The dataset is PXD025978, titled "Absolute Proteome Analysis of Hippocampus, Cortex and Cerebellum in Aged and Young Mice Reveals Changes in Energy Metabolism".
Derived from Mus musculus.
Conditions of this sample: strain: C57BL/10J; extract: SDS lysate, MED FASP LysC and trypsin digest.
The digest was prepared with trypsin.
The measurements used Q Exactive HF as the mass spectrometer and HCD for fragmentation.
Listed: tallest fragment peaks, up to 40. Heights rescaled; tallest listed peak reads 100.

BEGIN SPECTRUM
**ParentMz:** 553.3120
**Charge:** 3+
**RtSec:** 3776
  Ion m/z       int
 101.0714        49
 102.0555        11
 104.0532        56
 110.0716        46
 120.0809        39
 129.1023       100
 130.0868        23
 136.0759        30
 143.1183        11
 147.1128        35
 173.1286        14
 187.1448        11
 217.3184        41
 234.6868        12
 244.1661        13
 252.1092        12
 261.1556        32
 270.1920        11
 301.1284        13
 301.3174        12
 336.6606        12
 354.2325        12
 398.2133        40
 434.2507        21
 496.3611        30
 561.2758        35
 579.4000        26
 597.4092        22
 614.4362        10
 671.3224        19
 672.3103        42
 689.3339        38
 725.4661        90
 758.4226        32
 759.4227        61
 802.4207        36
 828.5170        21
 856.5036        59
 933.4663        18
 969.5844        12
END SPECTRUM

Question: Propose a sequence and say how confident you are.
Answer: IRIITQMLQYHNK (confidence 99%)

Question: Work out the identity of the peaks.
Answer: {"Q immonium": 101.0714, "M immonium": 104.0532, "H immonium": 110.0716, "y1-18": 129.1023, "y1-17": 130.0868, "Y immonium": 136.0759, "y1": 147.1128, "int HN": 252.1092, "y2": 261.1556, "b2": 270.1920, "int YH": 301.1284, "y5-17^2+": 336.6606, "b6-18^2+": 354.2325, "y3": 398.2133, "b4": 496.3611, "y4": 561.2758, "b5-18": 579.4000, "b5": 597.4092, "y5-17": 672.3103, "y5": 689.3339, "b6": 725.4661, "y6": 802.4207, "a7": 828.5170, "b7": 856.5036, "y7": 933.4663, "b8": 969.5844}